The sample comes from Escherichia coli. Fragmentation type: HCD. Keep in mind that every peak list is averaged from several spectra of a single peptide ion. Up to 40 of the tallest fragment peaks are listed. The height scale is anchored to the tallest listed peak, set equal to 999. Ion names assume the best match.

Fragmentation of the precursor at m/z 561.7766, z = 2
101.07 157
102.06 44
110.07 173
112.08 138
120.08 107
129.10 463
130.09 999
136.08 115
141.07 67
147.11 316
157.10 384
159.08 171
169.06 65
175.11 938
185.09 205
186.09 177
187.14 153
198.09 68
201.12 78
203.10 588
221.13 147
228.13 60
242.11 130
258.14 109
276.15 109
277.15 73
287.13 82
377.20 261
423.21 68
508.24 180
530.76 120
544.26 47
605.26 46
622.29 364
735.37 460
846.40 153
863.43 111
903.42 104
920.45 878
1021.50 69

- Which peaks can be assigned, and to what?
  147.11	y1 +K
276.15	y2 +E
377.20	y3 +T
508.24	y4 +M
622.29	y5 +N
735.37	y6 +L
863.43	y7 +Q
920.45	y8 +G
1021.50	y9 +T
203.10	b2 +TT
129.10	y1-H2O
130.09	y1-NH3
258.14	y2-H2O
605.26	y5-NH3
846.40	y7-NH3
423.21	y7-H2O++
903.42	y8-NH3
185.09	b2-H2O
242.11	b3-H2O
175.11	a2
141.07	internal-TG-H2O
159.08	internal-TG
186.09	internal-GQ
228.13	internal-LN
287.13	internal-TGQ
101.07	Imm-Q
102.06	Imm-E

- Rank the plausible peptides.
  TTGQLNMTEK
Confidence in the match: 99%

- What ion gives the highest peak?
  The identity of the m/z 130.09 peak is y1-NH3: the last residue (K), charge 1+ after loss of ammonia.